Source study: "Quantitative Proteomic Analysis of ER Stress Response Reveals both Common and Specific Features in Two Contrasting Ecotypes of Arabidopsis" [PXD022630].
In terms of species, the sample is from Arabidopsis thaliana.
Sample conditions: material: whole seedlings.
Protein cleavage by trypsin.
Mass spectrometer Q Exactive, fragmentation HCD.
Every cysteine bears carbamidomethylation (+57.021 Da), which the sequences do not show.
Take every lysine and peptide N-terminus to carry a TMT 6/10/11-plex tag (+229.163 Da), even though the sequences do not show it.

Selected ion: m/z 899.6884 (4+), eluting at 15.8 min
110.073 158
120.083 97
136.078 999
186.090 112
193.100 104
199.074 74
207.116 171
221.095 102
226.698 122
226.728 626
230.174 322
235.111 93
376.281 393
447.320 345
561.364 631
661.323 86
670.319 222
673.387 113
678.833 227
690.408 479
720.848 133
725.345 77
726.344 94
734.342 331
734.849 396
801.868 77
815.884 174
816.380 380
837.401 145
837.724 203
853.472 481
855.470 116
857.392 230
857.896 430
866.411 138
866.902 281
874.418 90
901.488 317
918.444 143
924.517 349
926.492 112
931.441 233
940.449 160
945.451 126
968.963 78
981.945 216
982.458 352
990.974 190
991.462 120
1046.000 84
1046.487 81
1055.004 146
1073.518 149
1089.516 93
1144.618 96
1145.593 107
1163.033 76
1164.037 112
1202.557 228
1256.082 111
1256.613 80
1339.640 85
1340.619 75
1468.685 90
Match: QENSEGAQEHQYTFTQSEQGYAYENAK
Probability: 0.99
Mods: only the fixed ones
Formula: C149[13C]8H229N39[15N]2O56
Theoretical neutral mass: 3594.6541 Da
Precursor mass error: +19.6 ppm
Share of listed intensity explained: 69%
Neutral mass: 3594.724 Da
Residues whose order the peaks leave open: Q1-G6, F14-Q19, G20-Y21
Annotation:
110.073 158 imm. H
120.083 97 imm. F
136.078 999 imm. Y
186.090 112 int. QG
193.100 104 int. GY-CO
199.074 74 ?
207.116 171 int. YA-CO
221.095 102 int. GY
226.698 122 ?
226.728 626 ?
230.174 322 tag ion
235.111 93 int. YA
376.281 393 y1
447.320 345 y2
561.364 631 y3
661.323 86 b10-H2O^2+
670.319 222 b10^2+
673.387 113 y4-NH3
678.833 227 ?
690.408 479 y4
720.848 133 ?
725.345 77 b11-H2O^2+
726.344 94 ?
734.342 331 b11^2+
734.849 396 b11^2+ 13C
801.868 77 ?
815.884 174 b12^2+
816.380 380 ?
837.401 145 ?
837.724 203 ?
853.472 481 y5
855.470 116 ?
857.392 230 b6-NH3
857.896 430 b13-NH3^2+
866.411 138 b13^2+
866.902 281 b13^2+ 13C
874.418 90 b6
901.488 317 ?
918.444 143 ?
924.517 349 y6
926.492 112 ?
931.441 233 b14-NH3^2+
940.449 160 ?
945.451 126 b7
968.963 78 ?
981.945 216 b15-NH3^2+
982.458 352 b15-NH3^2+ 13C
990.974 190 ?
991.462 120 ?
1046.000 84 b16-NH3^2+
1046.487 81 b16-NH3^2+ 13C
1055.004 146 ?
1073.518 149 b8
1089.516 93 b17-NH3^2+
1144.618 96 y8
1145.593 107 ?
1163.033 76 ?
1164.037 112 ?
1202.557 228 b9
1256.082 111 ?
1256.613 80 ?
1339.640 85 b10
1340.619 75 ?
1468.685 90 ?